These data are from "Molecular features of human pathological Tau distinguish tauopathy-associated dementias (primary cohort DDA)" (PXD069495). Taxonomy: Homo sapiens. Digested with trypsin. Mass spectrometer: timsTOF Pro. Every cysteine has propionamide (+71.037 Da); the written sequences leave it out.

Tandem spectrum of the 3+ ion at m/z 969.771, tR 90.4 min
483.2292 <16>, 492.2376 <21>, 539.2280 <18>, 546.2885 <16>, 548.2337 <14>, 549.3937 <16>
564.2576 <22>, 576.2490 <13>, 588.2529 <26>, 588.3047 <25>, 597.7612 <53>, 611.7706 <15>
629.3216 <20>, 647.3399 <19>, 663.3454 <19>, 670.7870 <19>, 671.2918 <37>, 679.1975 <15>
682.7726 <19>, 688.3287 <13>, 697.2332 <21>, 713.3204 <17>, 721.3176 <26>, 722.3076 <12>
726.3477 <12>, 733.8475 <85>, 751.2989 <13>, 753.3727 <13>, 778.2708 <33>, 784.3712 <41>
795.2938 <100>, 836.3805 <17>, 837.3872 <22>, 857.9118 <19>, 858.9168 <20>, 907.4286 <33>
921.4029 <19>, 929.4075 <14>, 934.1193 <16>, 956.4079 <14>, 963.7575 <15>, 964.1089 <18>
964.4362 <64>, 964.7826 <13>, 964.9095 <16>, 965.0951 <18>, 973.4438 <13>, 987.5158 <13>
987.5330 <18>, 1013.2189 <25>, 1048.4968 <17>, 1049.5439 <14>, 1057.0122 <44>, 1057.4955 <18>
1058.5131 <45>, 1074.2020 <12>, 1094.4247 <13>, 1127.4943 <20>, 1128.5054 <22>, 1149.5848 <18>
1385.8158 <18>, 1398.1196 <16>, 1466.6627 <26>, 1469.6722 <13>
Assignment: CDYENVPTTVFTPLEYGACGLSEEK (prob. 0.90)
Monoisotopic mass: 2906.2990 Da; Share of listed intensity explained: 45%; Protein: Thioredoxin reductase 1, cytoplasmic (TXNRD1, Q16881); Location: 515-539; Organism: Homo sapiens; Precursor neutral mass: 2906.291 Da; Residues the ladder does not order: C1-V6, P7-T9, P13-E15, C19-L21, S22-K25
Assignments: 795.2938 b(6); 733.8475 y(13)++; 964.4362 y(9); 1057.0122 y(19)++; 784.3712 y(14)++; 778.2708 b(6)-NH3; 907.4286 y(8); 1466.6627 y(13); 1128.5054 y(10) iso1; 564.2576 y(10)++; 492.2376 y(4); 1127.4943 y(10); 647.3399 int PTTVFT; 857.9118 y(15)++; 964.1089 precursor-NH3+++; 836.3805 y(7); 1048.4968 y(19)-NH3++; 546.2885 int PTTVF; 963.7575 precursor-H2O+++; 679.1975 b(5)-NH3; 1094.4247 b(9)